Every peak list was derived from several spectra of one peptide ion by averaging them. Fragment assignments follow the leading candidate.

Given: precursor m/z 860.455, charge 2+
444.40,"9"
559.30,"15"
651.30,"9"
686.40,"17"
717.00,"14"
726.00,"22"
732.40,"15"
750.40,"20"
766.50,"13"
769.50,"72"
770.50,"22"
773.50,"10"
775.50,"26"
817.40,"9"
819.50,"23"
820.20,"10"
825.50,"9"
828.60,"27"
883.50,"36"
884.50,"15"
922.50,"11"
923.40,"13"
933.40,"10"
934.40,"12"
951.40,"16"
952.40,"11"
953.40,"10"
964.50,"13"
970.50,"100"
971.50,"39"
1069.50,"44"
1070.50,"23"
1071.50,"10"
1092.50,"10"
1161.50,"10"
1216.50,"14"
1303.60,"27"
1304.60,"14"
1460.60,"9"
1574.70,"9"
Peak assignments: 444.40 (y4), 559.30 (y5), 651.30 (b6), 717.00 (y13-H2O++), 726.00 (y13++), 732.40 (b7-H2O), 750.40 (b7), 766.50 (y14-H2O++), 769.50 (y7), 770.50 (y7 13C), 775.50 (y14++), 883.50 (y8), 884.50 (y8 13C), 923.40 (a9), 933.40 (b9-H2O), 934.40 (b9-NH3), 951.40 (b9), 952.40 (b9 13C), 970.50 (y9), 971.50 (y9 13C), 1069.50 (y10), 1070.50 (y10 13C), 1161.50 (b11), 1216.50 (y11), 1303.60 (y12), 1304.60 (y12 13C), 1460.60 (b14)
Peptide: GLVM[+15.9949]SM[+15.9949]VSNPIDALLK (0.99)
Mods: oxidation on M4 and oxidation on M6
Formula: C74H130N18O24S2
Intensity explained: 79%
Bond coverage: 11 of 15
From protein: Serine/threonine transporter SstT (sstT, P0AGE4)
Position in protein: 131-146
Species: Escherichia coli

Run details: Biological source: Escherichia coli. Fragmentation = CID. Fragment m/z values are accurate only to about 0.5.